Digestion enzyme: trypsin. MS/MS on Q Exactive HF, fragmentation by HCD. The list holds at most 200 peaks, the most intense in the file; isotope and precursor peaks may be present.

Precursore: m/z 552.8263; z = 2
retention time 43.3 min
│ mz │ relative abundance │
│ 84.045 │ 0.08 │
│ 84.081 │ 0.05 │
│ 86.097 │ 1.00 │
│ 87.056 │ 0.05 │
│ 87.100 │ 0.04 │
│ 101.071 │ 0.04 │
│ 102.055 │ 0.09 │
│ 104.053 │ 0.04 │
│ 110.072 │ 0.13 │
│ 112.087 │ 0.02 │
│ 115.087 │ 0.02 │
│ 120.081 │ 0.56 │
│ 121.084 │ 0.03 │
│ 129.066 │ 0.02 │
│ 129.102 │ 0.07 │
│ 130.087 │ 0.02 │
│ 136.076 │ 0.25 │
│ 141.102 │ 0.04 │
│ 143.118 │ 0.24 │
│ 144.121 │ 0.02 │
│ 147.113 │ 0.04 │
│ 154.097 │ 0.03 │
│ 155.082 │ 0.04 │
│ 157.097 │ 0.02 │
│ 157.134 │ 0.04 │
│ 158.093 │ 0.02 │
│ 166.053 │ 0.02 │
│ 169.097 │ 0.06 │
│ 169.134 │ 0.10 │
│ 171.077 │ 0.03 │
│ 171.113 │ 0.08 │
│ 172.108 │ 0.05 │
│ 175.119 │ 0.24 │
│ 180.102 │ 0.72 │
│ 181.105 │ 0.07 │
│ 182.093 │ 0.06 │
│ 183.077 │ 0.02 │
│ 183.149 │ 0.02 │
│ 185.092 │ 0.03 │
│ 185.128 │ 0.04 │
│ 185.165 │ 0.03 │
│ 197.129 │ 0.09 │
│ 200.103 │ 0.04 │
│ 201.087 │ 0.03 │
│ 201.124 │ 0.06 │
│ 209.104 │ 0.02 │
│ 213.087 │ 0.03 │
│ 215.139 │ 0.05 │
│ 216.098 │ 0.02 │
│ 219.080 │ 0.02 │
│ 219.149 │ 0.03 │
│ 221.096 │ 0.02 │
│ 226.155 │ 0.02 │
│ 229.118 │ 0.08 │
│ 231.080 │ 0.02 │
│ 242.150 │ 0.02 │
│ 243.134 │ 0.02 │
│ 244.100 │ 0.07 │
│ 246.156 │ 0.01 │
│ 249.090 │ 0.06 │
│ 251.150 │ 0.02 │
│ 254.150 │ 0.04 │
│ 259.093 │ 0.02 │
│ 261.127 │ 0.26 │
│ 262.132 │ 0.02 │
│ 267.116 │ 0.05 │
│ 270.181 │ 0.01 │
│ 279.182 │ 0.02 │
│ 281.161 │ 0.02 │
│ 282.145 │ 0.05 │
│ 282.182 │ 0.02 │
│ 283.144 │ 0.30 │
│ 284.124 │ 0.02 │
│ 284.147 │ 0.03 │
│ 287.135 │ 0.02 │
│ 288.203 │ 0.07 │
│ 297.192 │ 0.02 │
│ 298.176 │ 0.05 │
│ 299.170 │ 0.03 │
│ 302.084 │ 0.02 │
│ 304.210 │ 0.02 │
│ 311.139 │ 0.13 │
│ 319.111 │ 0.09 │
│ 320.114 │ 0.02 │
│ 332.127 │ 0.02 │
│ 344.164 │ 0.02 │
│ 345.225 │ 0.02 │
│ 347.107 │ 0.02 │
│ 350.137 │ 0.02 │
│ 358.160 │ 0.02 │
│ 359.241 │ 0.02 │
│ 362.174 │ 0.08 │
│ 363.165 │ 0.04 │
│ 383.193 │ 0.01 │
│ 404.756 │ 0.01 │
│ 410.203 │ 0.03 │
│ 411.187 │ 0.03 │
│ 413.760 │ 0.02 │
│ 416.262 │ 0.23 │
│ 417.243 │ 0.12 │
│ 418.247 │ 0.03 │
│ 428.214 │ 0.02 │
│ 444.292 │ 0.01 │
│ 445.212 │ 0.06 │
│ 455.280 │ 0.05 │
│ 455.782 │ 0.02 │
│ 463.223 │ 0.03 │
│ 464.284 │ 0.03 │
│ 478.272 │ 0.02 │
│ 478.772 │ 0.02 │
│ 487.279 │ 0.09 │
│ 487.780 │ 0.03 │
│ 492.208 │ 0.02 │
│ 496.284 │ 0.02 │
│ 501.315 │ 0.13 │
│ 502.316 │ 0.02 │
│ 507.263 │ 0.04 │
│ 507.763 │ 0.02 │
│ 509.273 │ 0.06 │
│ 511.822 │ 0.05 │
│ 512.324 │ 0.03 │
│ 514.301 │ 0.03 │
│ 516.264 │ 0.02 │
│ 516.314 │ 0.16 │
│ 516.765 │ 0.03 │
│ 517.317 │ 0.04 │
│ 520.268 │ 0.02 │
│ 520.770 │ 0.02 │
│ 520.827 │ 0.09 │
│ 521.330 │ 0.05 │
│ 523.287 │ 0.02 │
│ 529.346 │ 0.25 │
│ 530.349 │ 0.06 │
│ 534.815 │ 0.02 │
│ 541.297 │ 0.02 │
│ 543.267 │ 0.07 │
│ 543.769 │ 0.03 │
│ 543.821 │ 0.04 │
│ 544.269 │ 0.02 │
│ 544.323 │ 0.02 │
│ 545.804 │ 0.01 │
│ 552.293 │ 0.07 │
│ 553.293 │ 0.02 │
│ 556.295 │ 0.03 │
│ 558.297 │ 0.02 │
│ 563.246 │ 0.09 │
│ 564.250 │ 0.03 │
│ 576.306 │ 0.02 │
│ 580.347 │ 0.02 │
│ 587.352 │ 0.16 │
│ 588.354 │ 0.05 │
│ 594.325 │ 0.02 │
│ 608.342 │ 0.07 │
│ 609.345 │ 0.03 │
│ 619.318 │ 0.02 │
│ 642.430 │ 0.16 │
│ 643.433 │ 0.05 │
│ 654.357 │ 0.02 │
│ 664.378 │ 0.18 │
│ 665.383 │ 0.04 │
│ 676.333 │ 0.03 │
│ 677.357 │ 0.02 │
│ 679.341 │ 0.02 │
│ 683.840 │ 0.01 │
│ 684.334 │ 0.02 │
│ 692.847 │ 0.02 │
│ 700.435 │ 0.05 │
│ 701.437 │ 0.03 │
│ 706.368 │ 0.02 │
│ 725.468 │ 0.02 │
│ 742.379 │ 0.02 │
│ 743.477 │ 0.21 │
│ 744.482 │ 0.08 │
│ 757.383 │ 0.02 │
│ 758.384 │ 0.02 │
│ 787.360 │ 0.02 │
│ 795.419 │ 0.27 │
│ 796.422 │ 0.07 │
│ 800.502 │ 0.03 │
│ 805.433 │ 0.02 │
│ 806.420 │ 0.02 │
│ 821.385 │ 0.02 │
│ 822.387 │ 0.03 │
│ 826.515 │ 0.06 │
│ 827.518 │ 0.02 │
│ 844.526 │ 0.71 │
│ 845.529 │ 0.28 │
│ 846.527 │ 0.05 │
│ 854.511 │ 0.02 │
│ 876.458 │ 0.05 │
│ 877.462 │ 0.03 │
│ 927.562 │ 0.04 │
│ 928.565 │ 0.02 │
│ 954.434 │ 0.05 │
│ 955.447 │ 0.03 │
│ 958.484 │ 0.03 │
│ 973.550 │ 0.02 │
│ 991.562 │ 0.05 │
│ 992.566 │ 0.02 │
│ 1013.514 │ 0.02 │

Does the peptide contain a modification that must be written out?
Yes, oxidation on M2.

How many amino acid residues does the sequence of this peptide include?
10 residues long.

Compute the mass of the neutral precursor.
1103.638 Da, the result of (m/z minus 1.00728) times 2.

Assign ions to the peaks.
175.119 y(1); 288.203 y(2); 359.241 y(3); 416.262 y(4); 529.346 y(5); 642.430 y(6); 743.477 y(7); 844.526 y(8); 991.562 y(9); 496.284 y(9)²⁺; 261.127 b(2); 362.174 b(3); 463.223 b(4); 576.306 b(5); 158.093 y(1)-NH3; 725.468 y(7)-H2O; 826.515 y(8)-H2O; 413.760 y(8)-H2O²⁺; 927.562 y(9)-CH4SO; 973.550 y(9)-H2O; 464.284 y(9)-CH4SO²⁺; 487.279 y(9)-H2O²⁺; 197.129 b(2)-CH4SO; 298.176 b(3)-CH4SO; 344.164 b(3)-H2O; 445.212 b(4)-H2O; 558.297 b(5)-H2O; 520.827 precursor-CH4SO²⁺; 543.821 precursor-H2O²⁺; 242.150 internal-IGA; 332.127 internal-M[+15.9949]TT-H2O; 350.137 internal-M[+15.9949]TT; 86.097 immonium L/I; 104.053 immonium M; 112.087 immonium R-NH3; 87.100 immonium L/I iso1; 262.132 b(2) iso1; 487.780 y(9)-H2O²⁺ iso1; 521.330 precursor-CH4SO²⁺ iso1; 530.349 y(5) iso1; 544.323 precursor-H2O²⁺ iso1; 643.433 y(6) iso1; 744.482 y(7) iso1; 827.518 y(8)-H2O iso1; 845.529 y(8) iso1; 846.527 y(8) iso2; 928.565 y(9)-CH4SO iso1; 992.566 y(9) iso1

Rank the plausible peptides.
#1 IM[+15.9949]TTLIGALR, 0.99

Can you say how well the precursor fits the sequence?
Error +0.7 ppm vs. calculated m/z 552.8259.